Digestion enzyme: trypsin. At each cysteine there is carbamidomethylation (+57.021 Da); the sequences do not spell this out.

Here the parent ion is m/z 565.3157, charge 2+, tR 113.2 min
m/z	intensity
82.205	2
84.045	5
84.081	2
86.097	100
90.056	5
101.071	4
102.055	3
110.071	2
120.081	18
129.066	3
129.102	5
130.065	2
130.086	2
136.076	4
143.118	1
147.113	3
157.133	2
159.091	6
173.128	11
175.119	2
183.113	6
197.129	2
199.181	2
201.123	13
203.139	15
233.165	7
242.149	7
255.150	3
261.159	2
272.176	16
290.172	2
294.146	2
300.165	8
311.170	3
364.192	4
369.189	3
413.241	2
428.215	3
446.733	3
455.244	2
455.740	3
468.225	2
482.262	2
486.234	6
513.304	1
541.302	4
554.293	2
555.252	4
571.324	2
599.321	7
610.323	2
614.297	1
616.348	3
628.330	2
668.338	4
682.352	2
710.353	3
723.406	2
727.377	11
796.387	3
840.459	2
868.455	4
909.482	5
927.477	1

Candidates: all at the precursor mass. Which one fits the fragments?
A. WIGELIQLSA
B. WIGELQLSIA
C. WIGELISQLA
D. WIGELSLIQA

B. Matched b and y ion counts: 6 for A, 9 for B, 6 for C and 4 for D.

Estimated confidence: 99%
What each peak is: y1+ (90.056), y2+ (203.139), y3+ (290.172), b2+ (300.165), b4+ (486.234), b5+ (599.321), b6+ (727.377), b7+ (840.459), b8+ (927.477), y5-H2O+ (513.304), b4-H2O+ (468.225), b6-NH3+ (710.353), b8-H2O+ (909.482), a2+ (272.176), a5+ (571.324), int(LS-CO) (173.128), int(LS-H2O) (183.113), int(LS) (201.123), int(LQ) (242.149), int(IGEL) (413.241), int(GELQ) (428.215), immonium E-H2O (84.045), immonium L/I (86.097), immonium Q (101.071), immonium E (102.055), immonium W (159.091)